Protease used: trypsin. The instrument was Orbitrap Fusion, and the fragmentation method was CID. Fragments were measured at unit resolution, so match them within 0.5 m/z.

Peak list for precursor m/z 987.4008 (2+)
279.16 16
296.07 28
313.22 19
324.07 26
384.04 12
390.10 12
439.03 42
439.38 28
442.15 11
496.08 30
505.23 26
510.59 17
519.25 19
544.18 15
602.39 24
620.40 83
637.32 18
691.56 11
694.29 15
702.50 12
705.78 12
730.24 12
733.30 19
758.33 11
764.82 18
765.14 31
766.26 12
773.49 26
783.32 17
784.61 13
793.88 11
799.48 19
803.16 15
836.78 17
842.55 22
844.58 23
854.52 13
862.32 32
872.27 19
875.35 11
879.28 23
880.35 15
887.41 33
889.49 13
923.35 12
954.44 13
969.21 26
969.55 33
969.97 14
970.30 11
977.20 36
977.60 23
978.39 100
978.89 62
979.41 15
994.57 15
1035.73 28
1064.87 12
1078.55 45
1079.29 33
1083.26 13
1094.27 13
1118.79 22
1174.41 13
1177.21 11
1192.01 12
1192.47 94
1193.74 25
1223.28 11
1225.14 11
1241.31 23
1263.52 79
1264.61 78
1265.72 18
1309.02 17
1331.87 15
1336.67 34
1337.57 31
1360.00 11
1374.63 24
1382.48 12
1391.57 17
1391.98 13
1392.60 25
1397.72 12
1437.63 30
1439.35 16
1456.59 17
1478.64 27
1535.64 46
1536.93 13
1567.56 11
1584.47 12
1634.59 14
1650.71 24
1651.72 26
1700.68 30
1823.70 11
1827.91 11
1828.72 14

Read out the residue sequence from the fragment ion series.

Neutral precursor mass: 1972.787 Da, from m/z 987.4008 at charge 2+.

y series read C-terminus first; origin at water plus a proton (19.018):
y 390.10: +371.08 = an unassigned stretch
y 519.25: +129.15 = E
y 620.40: +101.15 = T
y 733.30: +112.90 = L/I
y 862.32: +129.02 = E
y 977.20: +114.88 = D
y 1078.55: +101.35 = T
y 1192.47: +113.92 = N
y 1263.52: +71.05 = A
y 1391.57: +128.05 = K/Q
y 1478.64: +87.07 = S
y 1535.64: +57.00 = G
y 1650.71: +115.07 = D
Step from the last y ion to MH+: 323.08 = tentatively C(+57.02) + Y, or H + W, order unknown

b fragments, read from the N-terminus, starting with one proton (1.007):
b2 324.07: +323.06 = tentatively C(+57.02) + Y, or H + W, order unknown
b3 439.03: +114.96 = D
b4 496.08: +57.05 = G
b 1241.31: +745.23 = an unassigned stretch
b 1584.47: +343.16 = an unassigned stretch
Gap from the last b ion to MH+ - H2O: 371.31 = an unassigned stretch

That gives {323.06}DGS(K/Q)ANTDELTE{371.08}; these steps do not settle the rest. Mass does not tell L from I, so L stands for either.

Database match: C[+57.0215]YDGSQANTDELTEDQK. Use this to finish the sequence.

323.06 Da is C[+57.0215]Y, whose residues add up to 323.094.
371.08 Da is DQK, whose residues add up to 371.180.
Its calculated mass is 1972.796 Da, and the precursor gives 1972.787.

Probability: 0.99
Peak identities:
978.39: prec-H2O++
1192.47: y10
620.40: y5
1263.52: y11
1264.61: y11 isotope
1535.64: y14
1078.55: y9
439.03: b3
977.20: y8
862.32: y7
765.14: b7-NH3
1437.63: b13-H2O
496.08: b4
296.07: a2
1478.64: y13
1651.72: y15 isotope
324.07: b2
1650.71: y15
879.28: b8-NH3
1241.31: b11
519.25: y4
733.30: y6
1391.57: y12
880.35: b8-NH3 isotope
694.29: b6-NH3
1094.27: b10-H2O
766.26: b7-NH3 isotope
390.10: y3
1584.47: b14
1567.56: b14-NH3